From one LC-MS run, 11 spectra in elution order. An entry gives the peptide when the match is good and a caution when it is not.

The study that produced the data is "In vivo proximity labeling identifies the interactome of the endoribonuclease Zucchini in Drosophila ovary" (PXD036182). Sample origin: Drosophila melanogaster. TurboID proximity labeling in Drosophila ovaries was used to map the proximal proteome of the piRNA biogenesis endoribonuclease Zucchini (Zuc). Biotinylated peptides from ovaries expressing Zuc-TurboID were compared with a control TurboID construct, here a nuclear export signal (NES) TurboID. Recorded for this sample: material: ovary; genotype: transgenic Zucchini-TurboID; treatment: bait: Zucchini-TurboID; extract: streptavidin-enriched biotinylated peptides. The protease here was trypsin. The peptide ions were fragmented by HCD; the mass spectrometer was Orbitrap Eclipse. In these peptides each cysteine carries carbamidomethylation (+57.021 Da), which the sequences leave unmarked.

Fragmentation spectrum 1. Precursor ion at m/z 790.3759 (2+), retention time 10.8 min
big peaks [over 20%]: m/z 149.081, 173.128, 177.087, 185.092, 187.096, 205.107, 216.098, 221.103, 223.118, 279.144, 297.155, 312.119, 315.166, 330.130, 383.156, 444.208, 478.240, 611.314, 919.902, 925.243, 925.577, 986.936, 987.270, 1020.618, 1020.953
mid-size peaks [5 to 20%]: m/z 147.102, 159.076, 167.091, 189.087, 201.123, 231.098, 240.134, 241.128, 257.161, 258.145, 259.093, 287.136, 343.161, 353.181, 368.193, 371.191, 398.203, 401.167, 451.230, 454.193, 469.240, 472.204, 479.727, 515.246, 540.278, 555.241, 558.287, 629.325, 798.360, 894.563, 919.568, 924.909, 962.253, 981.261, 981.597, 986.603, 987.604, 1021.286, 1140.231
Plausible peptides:
#1 EEAAATTAAAAAATTTSA [strong, 90%]
Calculated mass: 1578.7373 Da
Peak labels: 159.076: y_2-H2O, 177.087: y_2, 231.098: a_2, 259.093: b_2, 312.119: b_3-H2O, 330.130: b_3, 383.156: b_4-H2O, 401.167: b_4, 444.208: a_5, 454.193: b_5-H2O, 472.204: b_5, 555.241: b_6-H2O, 798.360: b_9-H2O

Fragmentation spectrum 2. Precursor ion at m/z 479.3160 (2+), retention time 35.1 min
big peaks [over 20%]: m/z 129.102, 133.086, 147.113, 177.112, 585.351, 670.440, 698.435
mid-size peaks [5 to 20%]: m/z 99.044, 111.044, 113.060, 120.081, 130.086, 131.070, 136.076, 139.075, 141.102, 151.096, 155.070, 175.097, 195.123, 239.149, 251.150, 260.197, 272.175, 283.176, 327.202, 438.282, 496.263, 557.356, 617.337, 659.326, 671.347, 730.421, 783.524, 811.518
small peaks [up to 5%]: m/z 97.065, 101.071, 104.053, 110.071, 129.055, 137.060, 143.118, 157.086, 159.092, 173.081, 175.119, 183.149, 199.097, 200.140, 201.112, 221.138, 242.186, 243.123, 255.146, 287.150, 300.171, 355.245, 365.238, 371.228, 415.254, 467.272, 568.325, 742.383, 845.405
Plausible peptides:
#1 RLPAFIIK [strong, 95%]
Calculated mass: 956.6171 Da
Taxon: Drosophila melanogaster
Peak labels: 120.081: F immonium, 129.102: y_1-H2O, 130.086: y_1-NH3, 147.113: y_1, 242.186: y_2-H2O, 260.197: y_2, 438.282: b_4, 557.356: a_5, 568.325: b_5-NH3, 585.351: b_5, 670.440: a_6, 698.435: b_6, 783.524: a_7, 811.518: b_7

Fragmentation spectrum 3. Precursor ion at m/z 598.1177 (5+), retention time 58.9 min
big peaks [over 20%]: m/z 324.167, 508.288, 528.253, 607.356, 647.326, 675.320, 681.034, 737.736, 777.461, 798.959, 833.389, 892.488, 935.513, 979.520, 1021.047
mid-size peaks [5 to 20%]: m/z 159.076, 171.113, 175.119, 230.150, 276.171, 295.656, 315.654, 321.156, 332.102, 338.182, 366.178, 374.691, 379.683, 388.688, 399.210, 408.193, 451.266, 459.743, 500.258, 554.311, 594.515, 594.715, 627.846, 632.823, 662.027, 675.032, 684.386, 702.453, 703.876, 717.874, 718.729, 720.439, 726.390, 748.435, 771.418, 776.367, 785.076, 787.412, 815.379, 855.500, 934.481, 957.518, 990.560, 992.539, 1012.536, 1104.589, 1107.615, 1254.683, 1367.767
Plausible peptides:
#1 GGQREFTGLGNCLTKIFKSDGIVGLYR [very strong, 99%]
Calculated mass: 2985.5495 Da
Taxon: Drosophila melanogaster
Peak labels: 159.076: int. TG, 171.113: int. GL, 175.119: y_1, 230.150: int. TK, 276.171: int. FK, 321.156: y_2-NH3, 332.102: int. GNC, 338.182: y_2, 379.683: b_7-H2O²⁺, 388.688: b_7²⁺, 399.210: b_4, 408.193: b_8-H2O²⁺, 451.266: y_3, 500.258: a_5, 508.288: y_4, 528.253: b_5, 554.311: y_10²⁺, 594.515: precursor-H2O⁵⁺, 594.715: precursor-NH3⁵⁺, 607.356: y_5, 627.846: y_11²⁺, 647.326: a_6, 662.027: y_17³⁺, 675.320: b_6, 681.034: y_18³⁺, 684.386: y_12²⁺, 718.729: y_19³⁺, 720.439: y_6, 737.736: y_20³⁺, 748.435: y_13²⁺, 771.418: y_21³⁺, 776.367: b_7, 777.461: y_7, 798.959: y_14²⁺, 815.379: b_8-H2O, 833.389: b_8, 855.500: y_15²⁺, 892.488: y_8, 935.513: y_16²⁺, 979.520: y_9, 992.539: y_17²⁺, 1012.536: y_18-NH3²⁺, 1021.047: y_18²⁺, 1107.615: y_10, 1254.683: y_11, 1367.767: y_12

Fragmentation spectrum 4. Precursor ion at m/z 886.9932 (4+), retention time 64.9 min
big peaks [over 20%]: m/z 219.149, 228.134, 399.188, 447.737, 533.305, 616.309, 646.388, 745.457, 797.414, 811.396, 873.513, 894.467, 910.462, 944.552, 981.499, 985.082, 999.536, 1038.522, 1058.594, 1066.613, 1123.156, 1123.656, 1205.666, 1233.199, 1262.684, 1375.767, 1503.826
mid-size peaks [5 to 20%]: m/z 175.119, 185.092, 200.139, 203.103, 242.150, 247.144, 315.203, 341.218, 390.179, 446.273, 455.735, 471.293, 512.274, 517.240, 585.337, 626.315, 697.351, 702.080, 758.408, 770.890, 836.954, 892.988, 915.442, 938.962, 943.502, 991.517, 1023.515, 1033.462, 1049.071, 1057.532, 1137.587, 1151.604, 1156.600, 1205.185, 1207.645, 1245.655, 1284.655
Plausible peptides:
#1 NILKKFVTISDLRAQIAGYLYGVSPPDNPQVK [strong, 90%]
Calculated mass: 3543.9453 Da
Taxon: Drosophila melanogaster
Peak labels: 200.139: a_2, 228.134: b_2, 242.150: int. IAG, 341.218: b_3, 447.737: y_8²⁺, 471.293: y_4, 585.337: y_5, 797.414: y_7, 894.467: y_8, 981.499: y_9, 985.082: b_18²⁺, 1066.613: b_19²⁺, 1123.156: b_20²⁺, 1123.656: b_20²⁺ M+1, 1137.587: y_11, 1233.199: b_22²⁺
Probable co-eluting peptide: FVPSVDINANVQIGFNAQVLSTGLR, 3+, precursor 887.15. Ions: 175.119: y_1, 247.144: b_2, 446.273: y_4, 533.305: y_5, 646.388: y_6, 745.457: y_7, 758.408: b_7, 873.513: y_8, 944.552: y_9, 1057.532: b_10, 1058.594: y_10, 1156.600: b_11, 1205.666: y_11, 1262.684: y_12, 1284.655: b_12, 1375.767: y_13, 1503.826: y_14

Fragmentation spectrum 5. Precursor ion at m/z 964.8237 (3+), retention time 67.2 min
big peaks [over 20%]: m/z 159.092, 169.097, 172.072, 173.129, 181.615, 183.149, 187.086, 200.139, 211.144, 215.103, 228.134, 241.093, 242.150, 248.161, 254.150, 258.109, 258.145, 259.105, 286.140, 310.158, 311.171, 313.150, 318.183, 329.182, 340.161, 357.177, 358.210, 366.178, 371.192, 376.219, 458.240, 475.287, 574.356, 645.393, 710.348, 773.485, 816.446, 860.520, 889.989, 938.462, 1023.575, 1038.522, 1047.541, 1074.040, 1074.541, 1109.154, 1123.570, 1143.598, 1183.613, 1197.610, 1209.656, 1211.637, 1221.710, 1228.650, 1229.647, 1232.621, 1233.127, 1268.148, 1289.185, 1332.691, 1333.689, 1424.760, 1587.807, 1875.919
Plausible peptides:
#1 GNSVAAFVASINSSYSQWYSKAVVQTK [very strong, 99%]
Calculated mass: 2891.4454 Da
Taxon: Drosophila melanogaster
Peak labels: 159.092: W immonium, 172.072: b_2, 200.139: int. KA, 228.134: int. IN, 241.093: b_3-H2O, 242.150: int. VAA, 248.161: y_2, 258.145: int. SVA, 259.105: b_3, 311.171: int. VQT-H2O, 318.183: int. AFV, 329.182: int. VQT, 340.161: b_4-H2O, 358.210: y_3-H2O, 376.219: y_3, 475.287: y_4, 574.356: y_5, 645.393: y_6, 773.485: y_7, 860.520: y_8, 938.462: y_16²⁺, 1023.575: y_9, 1038.522: y_18²⁺, 1074.040: y_19²⁺, 1074.541: y_19²⁺ M+1, 1123.570: y_20²⁺, 1209.656: y_10, 1232.621: y_22²⁺, 1233.127: y_22²⁺ M+1, 1268.148: y_23²⁺, 1424.760: y_12, 1587.807: y_13, 1875.919: y_16
Probable co-eluting peptide: VDAALEYLLKCGQSLNANIDLQALEK, 3+, precursor 963.84. Ions: 215.103: b_2, 286.140: b_3, 357.177: b_4, 816.446: y_7, 1228.650: y_11, 1333.689: b_12

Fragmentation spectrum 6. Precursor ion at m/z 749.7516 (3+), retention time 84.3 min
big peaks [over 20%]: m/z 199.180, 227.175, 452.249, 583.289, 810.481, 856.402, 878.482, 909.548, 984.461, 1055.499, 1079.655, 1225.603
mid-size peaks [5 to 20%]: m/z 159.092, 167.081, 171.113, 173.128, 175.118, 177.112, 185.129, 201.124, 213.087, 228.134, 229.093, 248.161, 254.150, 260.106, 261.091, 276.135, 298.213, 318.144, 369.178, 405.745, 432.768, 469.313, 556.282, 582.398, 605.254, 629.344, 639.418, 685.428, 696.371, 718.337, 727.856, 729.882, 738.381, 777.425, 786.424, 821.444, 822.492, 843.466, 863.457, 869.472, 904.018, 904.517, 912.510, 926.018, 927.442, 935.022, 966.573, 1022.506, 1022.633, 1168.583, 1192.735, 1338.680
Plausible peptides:
#1 KGGLLLNNVLGIAGACLMGFTK [very strong, 99%]
Calculated mass: 2246.2279 Da
Taxon: Drosophila melanogaster
Peak labels: 171.113: int. GL, 185.129: int. IA, 199.180: int. LL-CO, 227.175: int. LL, 228.134: int. LN, 229.093: int. NN, 248.161: y_2, 405.745: b_8²⁺, 452.249: y_4, 469.313: b_5, 582.398: b_6, 583.289: y_5, 696.371: y_6, 810.481: b_8, 856.402: y_7, 909.548: b_9, 927.442: y_8, 984.461: y_9, 1022.633: b_10, 1055.499: y_10, 1079.655: b_11, 1168.583: y_11, 1192.735: b_12, 1225.603: y_12, 1338.680: y_13

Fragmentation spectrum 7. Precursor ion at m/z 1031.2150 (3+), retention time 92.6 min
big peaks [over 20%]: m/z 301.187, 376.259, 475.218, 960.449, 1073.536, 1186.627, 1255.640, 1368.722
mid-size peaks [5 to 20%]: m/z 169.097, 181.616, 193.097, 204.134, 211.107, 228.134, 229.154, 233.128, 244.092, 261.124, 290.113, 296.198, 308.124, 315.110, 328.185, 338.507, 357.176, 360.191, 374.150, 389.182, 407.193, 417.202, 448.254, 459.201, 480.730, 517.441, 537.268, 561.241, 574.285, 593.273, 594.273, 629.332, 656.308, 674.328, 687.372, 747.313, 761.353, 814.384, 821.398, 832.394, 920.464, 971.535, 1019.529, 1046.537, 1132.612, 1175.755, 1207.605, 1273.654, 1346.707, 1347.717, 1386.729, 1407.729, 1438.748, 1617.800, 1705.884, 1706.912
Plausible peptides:
#1 (pyro)-QQHPSLSAQLLSIPYVDVLVVNMQFPGK [very strong, 99%]
Calculated mass: 3090.6212 Da
Taxon: Drosophila melanogaster
Peak labels: 204.134: y_2, 233.128: int. PY-CO, 261.124: int. PY, 301.187: y_3, 328.185: int. DVL, 360.191: int. PYV, 374.150: int. NMQ, 448.254: y_4, 475.218: int. PYVD, 480.730: b_9²⁺, 537.268: b_10²⁺, 561.241: b_5, 574.285: int. PYVDV, 656.308: b_6-H2O, 674.328: b_6, 687.372: int. PYVDVL, 761.353: b_7, 814.384: b_8-H2O, 821.398: y_7, 832.394: b_8, 920.464: y_8, 960.449: b_9, 1019.529: y_9, 1073.536: b_10, 1132.612: y_10, 1186.627: b_11, 1255.640: b_12-H2O, 1273.654: b_12, 1346.707: y_12, 1347.717: y_12 M+1, 1368.722: b_13-H2O, 1386.729: b_13, 1705.884: y_15

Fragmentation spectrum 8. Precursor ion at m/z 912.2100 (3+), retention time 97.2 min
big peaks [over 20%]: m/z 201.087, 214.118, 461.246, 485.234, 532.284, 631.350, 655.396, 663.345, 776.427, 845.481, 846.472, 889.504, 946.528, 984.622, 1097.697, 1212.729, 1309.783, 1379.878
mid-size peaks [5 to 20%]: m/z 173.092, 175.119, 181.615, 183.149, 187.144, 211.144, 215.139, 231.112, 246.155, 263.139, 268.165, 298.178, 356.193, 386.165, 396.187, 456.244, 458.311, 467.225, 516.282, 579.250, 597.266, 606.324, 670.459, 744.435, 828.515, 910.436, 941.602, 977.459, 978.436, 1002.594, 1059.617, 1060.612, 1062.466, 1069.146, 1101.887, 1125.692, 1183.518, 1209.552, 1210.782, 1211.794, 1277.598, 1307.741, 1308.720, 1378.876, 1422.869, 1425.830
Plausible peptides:
#1 EAVNAITTALSIKLPPILLIGPFGTGK [strong, 90%]
Calculated mass: 2733.6044 Da
Taxon: Drosophila melanogaster
Peak labels: 173.092: a_2, 201.087: b_2, 268.165: int. IGP, 356.193: int. AVNA, 396.187: b_4-H2O, 467.225: b_5-H2O, 485.234: b_5, 606.324: y_6, 655.396: y_13²⁺, 663.345: y_7, 776.427: y_8, 889.504: y_9, 1002.594: y_10, 1069.146: y_21²⁺, 1125.692: y_22²⁺, 1212.729: y_12, 1309.783: y_13, 1422.869: y_14, 1425.830: b_14
Probable co-eluting peptide: FAYNTGPLMGMATAFTLTTLVATNAR, 3+, precursor 911.80. Ions: 175.119: y_1, 246.155: y_2, 461.246: y_4, 532.284: y_5, 597.266: b_5, 631.350: y_6, 744.435: y_7, 845.481: y_8, 946.528: y_9, 1059.617: y_10, 1183.518: b_11

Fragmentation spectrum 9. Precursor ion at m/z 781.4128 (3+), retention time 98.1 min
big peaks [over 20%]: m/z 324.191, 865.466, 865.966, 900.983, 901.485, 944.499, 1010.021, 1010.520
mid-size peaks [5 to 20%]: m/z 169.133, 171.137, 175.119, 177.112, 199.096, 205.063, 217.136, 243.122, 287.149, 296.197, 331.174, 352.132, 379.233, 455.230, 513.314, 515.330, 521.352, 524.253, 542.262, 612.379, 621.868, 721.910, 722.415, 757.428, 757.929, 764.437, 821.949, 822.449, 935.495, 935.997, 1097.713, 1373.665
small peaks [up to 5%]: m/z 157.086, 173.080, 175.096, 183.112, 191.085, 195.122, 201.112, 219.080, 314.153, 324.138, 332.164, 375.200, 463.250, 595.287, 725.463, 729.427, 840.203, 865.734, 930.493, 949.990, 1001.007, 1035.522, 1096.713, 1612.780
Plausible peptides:
#1 (pyro)-QVLMSASEAAEMILRVDNIIR [very strong, 99%]
Calculated mass: 2341.2134 Da
Taxon: Drosophila melanogaster
Peak labels: 175.119: y_1, 183.112: a_2, 191.085: int. MS-CO, 219.080: int. MS, 296.197: a_3, 314.153: int. LMS-H2O, 324.191: b_3, 332.164: int. LMS, 455.230: b_4, 515.330: y_4, 524.253: b_5-H2O, 542.262: b_5, 595.287: b_6-H2O, 621.868: y_10²⁺, 721.910: y_12²⁺, 722.415: y_12²⁺ M+1, 729.427: y_6, 757.428: y_13²⁺, 757.929: y_13²⁺ M+1, 821.949: y_14²⁺, 822.449: y_14²⁺ M+1, 865.466: y_15²⁺, 865.966: y_15²⁺ M+1, 900.983: y_16²⁺, 901.485: y_16²⁺ M+1, 935.495: y_17-H2O²⁺, 935.997: y_17-H2O²⁺ M+1, 944.499: y_17²⁺, 1001.007: y_18-H2O²⁺, 1010.021: y_18²⁺, 1010.520: y_18²⁺ M+1

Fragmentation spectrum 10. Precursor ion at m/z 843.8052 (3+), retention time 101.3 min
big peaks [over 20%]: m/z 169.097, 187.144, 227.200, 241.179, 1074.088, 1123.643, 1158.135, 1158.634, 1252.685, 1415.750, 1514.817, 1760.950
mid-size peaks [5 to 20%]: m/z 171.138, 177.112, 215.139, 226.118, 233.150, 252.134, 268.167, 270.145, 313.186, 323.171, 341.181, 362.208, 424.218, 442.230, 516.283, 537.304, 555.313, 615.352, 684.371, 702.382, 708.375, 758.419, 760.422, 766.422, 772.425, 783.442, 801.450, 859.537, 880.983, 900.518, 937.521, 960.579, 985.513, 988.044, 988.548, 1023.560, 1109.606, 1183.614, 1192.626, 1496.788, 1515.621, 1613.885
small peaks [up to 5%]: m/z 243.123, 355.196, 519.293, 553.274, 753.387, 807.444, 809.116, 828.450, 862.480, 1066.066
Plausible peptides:
#1 TIPATATLFVVYEYTKRALSATL [very strong, 99%]
Calculated mass: 2528.3890 Da
Peak labels: 169.097: int. PA, 187.144: a_2, 215.139: b_2, 233.150: y_2, 252.134: int. PAT-H2O, 270.145: int. PAT, 341.181: int. PATA, 362.208: int. TLF, 442.230: int. PATAT, 537.304: b_6-H2O, 555.313: b_6, 708.375: y_12²⁺, 772.425: y_21³⁺, 807.444: y_14²⁺, 859.537: y_8, 880.983: y_15²⁺, 937.521: y_16²⁺, 960.579: y_9, 988.044: y_17²⁺, 988.548: y_17²⁺ M+1, 1023.560: y_18²⁺, 1074.088: y_19²⁺, 1109.606: y_20²⁺, 1123.643: y_10, 1158.135: y_21²⁺, 1158.634: y_21²⁺ M+1, 1252.685: y_11, 1415.750: y_12, 1496.788: y_13-H2O, 1514.817: y_13, 1613.885: y_14, 1760.950: y_15

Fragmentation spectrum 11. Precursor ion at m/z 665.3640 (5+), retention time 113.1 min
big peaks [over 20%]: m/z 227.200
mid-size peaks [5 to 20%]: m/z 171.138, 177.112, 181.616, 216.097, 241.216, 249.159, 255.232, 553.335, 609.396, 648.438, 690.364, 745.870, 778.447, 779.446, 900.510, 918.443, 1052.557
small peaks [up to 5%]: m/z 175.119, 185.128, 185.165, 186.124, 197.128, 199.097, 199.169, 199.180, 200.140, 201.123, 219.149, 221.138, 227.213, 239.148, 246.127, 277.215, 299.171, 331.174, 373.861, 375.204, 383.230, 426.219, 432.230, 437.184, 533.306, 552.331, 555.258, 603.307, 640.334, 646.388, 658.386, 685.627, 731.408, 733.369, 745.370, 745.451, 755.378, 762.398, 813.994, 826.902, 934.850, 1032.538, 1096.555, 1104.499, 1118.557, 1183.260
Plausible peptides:
#1 GGPPGLGIGLKVLAAVGAAAYGVSQSLYTVEGGHR [weak, 60%]
Peak labels: 175.119: y_1, 426.219: y_4, 555.258: y_5, 745.370: y_14²⁺, 745.870: y_14²⁺ M+1, 755.378: y_7, 826.902: y_15²⁺, 918.443: y_8, 1118.557: y_10